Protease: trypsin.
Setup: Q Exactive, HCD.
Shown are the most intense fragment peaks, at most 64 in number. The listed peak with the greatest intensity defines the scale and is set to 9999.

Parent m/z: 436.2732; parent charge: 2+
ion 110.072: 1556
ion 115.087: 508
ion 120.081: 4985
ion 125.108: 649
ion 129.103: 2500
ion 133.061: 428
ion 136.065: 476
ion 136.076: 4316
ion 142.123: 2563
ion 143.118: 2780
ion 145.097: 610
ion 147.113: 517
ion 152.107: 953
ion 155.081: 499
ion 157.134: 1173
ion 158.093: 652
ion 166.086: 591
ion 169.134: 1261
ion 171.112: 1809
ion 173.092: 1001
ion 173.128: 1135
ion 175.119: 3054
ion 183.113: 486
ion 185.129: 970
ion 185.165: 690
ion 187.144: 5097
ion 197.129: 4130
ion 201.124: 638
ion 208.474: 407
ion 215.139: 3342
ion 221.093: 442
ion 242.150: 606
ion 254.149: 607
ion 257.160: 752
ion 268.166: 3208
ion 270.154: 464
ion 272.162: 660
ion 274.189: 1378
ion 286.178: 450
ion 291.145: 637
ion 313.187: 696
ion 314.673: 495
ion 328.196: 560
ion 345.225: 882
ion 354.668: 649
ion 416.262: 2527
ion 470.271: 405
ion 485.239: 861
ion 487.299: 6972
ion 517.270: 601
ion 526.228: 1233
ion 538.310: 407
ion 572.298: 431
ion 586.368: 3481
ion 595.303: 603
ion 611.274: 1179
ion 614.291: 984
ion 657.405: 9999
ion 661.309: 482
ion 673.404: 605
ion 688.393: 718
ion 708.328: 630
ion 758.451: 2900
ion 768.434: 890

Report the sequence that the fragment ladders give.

The precursor at m/z 436.2732 with charge 2+ has a neutral mass of 870.532 Da.

y series, C-terminal residue first, counted from water plus a proton (19.018):
y1 175.119: +156.101 = R
y2 274.189: +99.070 = V
y3 345.225: +71.036 = A
y4 416.262: +71.037 = A
y5 487.299: +71.037 = A
y6 586.368: +99.069 = V
y7 657.405: +71.037 = A
y8 758.451: +101.046 = T
Gap from the last y ion to MH+: 113.09 = L/I

Beginning at a proton (1.007), read the b ions from the N-terminus:
b2 215.139: +214.132 = a mass that would fit L/I + T
b3 286.178: +71.039 = A

For the matched peptide, LTAVAAAVR, the calculated mass is 870.529 Da. Telling L from I takes more than these masses.

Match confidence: 99%
Assignments: 143.118 -> int AV-CO, 145.097 -> int TA-CO, 155.081 -> int TA-H2O, 158.093 -> y1-NH3+, 171.112 -> int AV, 173.092 -> int TA, 175.119 -> y1+, 187.144 -> a2+, 197.129 -> b2-H2O+, 215.139 -> b2+, 242.150 -> int AVA, 254.149 -> int TAV-H2O, 257.160 -> y2-NH3+, 268.166 -> b3-H2O+, 272.162 -> int TAV, 274.189 -> y2+, 286.178 -> b3+, 313.187 -> int AVAA, 328.196 -> y3-NH3+, 345.225 -> y3+, 416.262 -> y4+, 470.271 -> y5-NH3+, 487.299 -> y5+, 586.368 -> y6+, 657.405 -> y7+, 758.451 -> y8+